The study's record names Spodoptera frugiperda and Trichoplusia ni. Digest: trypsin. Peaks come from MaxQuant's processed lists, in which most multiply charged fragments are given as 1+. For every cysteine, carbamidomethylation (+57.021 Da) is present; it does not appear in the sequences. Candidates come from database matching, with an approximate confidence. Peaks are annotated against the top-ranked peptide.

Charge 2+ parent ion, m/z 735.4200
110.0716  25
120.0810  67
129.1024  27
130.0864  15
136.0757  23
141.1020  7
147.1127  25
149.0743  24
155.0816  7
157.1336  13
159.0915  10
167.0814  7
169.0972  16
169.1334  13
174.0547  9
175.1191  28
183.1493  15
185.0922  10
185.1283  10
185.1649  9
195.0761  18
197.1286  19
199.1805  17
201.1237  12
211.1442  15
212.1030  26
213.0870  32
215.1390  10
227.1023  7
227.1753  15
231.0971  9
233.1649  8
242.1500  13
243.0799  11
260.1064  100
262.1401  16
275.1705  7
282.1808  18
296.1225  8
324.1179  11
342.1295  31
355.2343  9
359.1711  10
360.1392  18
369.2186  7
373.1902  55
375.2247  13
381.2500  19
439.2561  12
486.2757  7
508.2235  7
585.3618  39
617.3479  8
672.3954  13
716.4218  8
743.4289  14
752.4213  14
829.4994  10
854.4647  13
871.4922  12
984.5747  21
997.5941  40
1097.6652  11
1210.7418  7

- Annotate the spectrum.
  260.1064: b2
373.1902: b3
585.3618: y5
129.1024: y1-18
147.1127: y1
984.5747: y9
262.1401: y2
130.0864: y1-17
743.4289: y7
375.2247: y3
672.3954: y6
854.4647: y8-17
871.4922: y8
439.2561: internal PLID
243.0799: b2-17
1097.6652: y10
355.2343: internal QLL
486.2757: b4
1210.7418: y11

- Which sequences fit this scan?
  MQLLIQASPLIDK
Chance of being right: 99%
Next best: -

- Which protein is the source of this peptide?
  Mitoguardin (LOC118273331, A0A9R0DQH3, Spodoptera frugiperda), residues 1 to 13; number of other genes with the same peptide: 1.

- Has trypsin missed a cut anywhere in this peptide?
  It has none.

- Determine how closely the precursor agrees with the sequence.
  The mass error is -4.7 ppm, as the calculated m/z is 735.4234.

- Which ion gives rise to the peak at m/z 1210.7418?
  The signal at m/z 1210.7418 corresponds to y11, namely the last 11 residues (LLIQASPLIDK), charge 1+.